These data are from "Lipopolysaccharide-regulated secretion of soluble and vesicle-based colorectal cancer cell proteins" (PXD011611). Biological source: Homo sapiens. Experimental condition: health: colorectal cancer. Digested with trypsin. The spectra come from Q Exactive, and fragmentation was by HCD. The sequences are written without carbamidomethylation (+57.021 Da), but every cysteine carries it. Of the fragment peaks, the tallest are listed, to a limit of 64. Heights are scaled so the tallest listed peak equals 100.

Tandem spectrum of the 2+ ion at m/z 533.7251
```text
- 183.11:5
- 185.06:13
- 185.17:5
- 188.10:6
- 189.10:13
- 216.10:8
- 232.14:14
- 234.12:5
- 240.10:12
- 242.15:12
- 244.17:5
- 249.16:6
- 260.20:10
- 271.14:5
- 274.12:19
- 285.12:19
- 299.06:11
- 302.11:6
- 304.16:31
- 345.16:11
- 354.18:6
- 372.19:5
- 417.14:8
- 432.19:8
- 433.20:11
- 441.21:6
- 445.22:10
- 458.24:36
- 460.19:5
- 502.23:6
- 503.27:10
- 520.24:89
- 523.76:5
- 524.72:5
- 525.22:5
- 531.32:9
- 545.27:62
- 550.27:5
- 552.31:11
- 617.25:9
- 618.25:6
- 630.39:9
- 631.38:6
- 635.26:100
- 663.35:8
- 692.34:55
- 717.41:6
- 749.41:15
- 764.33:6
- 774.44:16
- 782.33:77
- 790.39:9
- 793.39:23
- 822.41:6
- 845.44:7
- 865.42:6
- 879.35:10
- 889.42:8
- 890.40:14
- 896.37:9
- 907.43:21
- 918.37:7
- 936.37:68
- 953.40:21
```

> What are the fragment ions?
| m/z | ion |
|---|---|
| 304.16 | y2 |
| 433.20 | y3 |
| 520.24 | y4 |
| 635.26 | y5 |
| 782.33 | y6 |
| 896.37 | y7 |
| 953.40 | y8 |
| 285.12 | b3 |
| 432.19 | b4 |
| 502.23 | y4-H2O |
| 617.25 | y5-H2O |
| 879.35 | y7-NH3 |
| 936.37 | y8-NH3 |
| 524.72 | precursor-H2O++ |
| 525.22 | precursor-H2O++ 13C |

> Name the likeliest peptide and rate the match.
[+42.0106]-AGNFDSEER
Confidence: 0.99
Looks chimeric with: GVNTFSPEGR [z=2] - y2 232.14, b3 271.14, b4 372.19, y4 458.24, y5 545.27, y6 692.34, y7 793.39, y8 907.43